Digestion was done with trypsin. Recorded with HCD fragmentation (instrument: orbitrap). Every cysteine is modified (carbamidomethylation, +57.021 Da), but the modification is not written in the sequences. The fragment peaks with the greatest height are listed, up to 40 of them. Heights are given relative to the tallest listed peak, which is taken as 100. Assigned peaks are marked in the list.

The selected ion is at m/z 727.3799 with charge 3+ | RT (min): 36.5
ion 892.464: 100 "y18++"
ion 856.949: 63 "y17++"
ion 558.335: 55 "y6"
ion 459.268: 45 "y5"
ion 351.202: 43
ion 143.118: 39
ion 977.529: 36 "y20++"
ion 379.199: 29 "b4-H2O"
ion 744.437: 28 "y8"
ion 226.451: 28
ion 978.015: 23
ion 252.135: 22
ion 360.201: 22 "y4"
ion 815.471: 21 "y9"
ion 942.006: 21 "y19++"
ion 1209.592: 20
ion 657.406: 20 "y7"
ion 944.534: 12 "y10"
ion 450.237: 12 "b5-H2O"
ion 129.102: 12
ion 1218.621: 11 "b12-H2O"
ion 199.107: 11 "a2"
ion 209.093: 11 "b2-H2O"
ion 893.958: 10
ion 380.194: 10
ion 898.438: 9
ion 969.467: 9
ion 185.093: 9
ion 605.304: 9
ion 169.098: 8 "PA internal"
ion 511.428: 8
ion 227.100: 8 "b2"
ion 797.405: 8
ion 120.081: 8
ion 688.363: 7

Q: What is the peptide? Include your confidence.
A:
1. EPAVAGDRPELTEASVVVAGGR, probability 0.99

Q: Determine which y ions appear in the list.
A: y4, y5, y6, y7, y8, y9, y10, y17, y18, y19 and y20.

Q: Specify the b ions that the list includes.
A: b2.